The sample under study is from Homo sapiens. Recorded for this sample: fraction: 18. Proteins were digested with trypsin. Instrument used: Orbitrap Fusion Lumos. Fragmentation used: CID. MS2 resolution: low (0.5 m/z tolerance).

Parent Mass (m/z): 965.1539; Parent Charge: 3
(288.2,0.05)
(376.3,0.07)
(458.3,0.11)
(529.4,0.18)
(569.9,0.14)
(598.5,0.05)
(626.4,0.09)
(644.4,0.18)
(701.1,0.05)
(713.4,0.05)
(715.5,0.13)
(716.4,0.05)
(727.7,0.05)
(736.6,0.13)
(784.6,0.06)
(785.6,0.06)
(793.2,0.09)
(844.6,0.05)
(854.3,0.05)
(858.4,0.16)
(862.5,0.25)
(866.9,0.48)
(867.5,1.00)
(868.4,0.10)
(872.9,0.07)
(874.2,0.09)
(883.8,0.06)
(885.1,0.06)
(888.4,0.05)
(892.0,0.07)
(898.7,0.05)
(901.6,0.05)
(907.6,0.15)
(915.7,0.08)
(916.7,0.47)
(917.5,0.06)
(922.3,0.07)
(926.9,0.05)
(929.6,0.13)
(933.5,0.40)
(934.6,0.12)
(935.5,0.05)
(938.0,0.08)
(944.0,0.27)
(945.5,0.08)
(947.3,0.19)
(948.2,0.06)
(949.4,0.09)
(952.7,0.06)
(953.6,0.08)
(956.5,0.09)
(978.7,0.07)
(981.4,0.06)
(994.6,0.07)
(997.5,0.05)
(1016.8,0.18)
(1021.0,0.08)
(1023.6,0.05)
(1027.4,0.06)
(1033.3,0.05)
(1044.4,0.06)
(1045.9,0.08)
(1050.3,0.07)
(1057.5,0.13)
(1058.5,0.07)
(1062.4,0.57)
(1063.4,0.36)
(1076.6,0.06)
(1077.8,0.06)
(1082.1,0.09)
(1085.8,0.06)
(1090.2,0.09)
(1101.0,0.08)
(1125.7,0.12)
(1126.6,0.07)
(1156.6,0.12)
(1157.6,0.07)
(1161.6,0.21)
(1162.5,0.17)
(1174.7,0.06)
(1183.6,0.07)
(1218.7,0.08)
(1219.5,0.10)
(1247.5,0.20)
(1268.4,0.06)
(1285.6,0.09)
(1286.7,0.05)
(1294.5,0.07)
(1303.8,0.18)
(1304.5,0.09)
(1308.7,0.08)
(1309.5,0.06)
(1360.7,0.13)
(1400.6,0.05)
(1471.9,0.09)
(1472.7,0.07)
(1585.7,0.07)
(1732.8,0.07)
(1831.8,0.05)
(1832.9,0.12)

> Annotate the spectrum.
288.2 = y2, 458.3 = y4, 529.4 = y5, 644.4 = y6, 715.5 = y7, 862.5 = y8, 933.5 = y9, 1062.4 = y10, 1161.6 = y11, 1308.7 = y12, 598.5 = b4, 713.4 = b5, 956.5 = b8, 1057.5 = b9, 1156.6 = b10, 1285.6 = b11, 1400.6 = b12, 1471.9 = b13, 736.6 = b13 2+, 1585.7 = b14, 1732.8 = b15, 866.9 = b15 2+, 916.7 = b16 2+, 1016.8 = b18 2+, 1090.2 = b19 2+, 1125.7 = b20 2+, 1218.7 = b22 2+, 1247.5 = b23 2+, 1303.8 = b24 2+, 626.4 = y6-H2O, 1044.4 = y10-H2O, 1082.1 = y21-H2O 2+, 907.6 = b16-H2O 2+, 716.4 = y7 isotope, 934.6 = y9 isotope, 1058.5 = b9 isotope, 1063.4 = y10 isotope, 1157.6 = b10 isotope, 1162.5 = y11 isotope, 1286.7 = b11 isotope, 1309.5 = y12 isotope, 1472.7 = b13 isotope

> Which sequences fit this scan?
1. [TMT6plex]-LALADAGDTVEDANFVEAM[Oxidation]ADAGILR (99%)

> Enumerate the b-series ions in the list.
b4, b5, b8, b9, b10, b11, b12, b13, b14, b15, b16, b18, b19, b20, b22, b23 and b24.

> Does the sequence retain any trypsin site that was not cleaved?
No missed sites.

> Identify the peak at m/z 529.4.
That peak, m/z 529.4, is y5: the last 5 residues (AGILR), charge 1+.